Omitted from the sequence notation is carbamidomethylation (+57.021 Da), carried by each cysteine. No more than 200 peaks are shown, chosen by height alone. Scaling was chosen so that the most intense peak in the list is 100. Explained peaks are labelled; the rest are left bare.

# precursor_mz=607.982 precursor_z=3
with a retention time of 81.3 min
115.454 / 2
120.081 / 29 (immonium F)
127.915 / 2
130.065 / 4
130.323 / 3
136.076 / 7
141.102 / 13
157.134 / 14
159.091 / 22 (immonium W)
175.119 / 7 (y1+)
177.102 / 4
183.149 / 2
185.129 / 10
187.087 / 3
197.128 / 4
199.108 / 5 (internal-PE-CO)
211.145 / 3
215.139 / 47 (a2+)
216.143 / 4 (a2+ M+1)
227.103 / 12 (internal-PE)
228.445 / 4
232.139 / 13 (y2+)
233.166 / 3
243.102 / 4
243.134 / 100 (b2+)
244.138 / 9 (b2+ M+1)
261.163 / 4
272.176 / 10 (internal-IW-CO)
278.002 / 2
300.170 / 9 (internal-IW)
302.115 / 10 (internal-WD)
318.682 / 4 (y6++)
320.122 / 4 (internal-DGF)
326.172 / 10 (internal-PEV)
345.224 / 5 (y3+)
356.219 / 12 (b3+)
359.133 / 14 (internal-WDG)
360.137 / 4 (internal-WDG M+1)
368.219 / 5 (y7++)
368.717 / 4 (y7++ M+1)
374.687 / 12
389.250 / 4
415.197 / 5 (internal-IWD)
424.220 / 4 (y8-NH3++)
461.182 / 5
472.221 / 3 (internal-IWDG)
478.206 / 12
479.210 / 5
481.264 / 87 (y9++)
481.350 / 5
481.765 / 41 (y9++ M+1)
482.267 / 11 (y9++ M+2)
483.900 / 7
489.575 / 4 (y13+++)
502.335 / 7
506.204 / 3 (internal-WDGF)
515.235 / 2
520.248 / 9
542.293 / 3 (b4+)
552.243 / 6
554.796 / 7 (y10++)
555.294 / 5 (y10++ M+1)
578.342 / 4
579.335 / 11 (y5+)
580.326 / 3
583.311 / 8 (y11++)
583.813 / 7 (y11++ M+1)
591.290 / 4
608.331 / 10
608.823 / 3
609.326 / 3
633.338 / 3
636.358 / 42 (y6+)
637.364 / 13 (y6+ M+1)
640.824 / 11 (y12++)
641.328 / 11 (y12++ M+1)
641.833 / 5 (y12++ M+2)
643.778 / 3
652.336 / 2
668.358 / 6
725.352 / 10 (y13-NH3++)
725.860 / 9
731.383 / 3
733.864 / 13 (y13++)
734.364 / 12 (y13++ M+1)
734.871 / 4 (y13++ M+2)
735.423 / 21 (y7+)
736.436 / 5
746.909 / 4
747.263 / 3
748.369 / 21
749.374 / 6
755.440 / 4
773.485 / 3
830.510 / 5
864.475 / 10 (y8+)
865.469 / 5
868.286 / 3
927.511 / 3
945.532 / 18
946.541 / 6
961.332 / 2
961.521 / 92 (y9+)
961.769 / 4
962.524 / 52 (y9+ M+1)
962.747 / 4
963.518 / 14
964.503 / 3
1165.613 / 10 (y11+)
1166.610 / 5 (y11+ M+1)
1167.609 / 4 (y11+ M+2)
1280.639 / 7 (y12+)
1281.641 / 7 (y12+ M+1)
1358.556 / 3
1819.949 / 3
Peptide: LEIWDGFPEVGPHIGR (0.99)
PTMs: none | Elemental formula: C85H124N22O23 | Explained intensity: 72% | Organism: Rattus norvegicus

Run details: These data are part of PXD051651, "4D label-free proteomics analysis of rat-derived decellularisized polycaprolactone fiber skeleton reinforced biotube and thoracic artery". Sample: Rattus norvegicus. The study profiles the proteins in two decellularized rat-derived scaffolds to judge their capacity to induce vascular regeneration as vascular grafts. It compares a decellularized polycaprolactone fiber skeleton reinforced biotube with decellularized thoracic artery using label-free proteomics. Conditions of this sample: material: decellularized polycaprolactone fiber reinforced biotube. Digestion: trypsin. The measurements used Orbitrap Fusion as the mass spectrometer and HCD for fragmentation.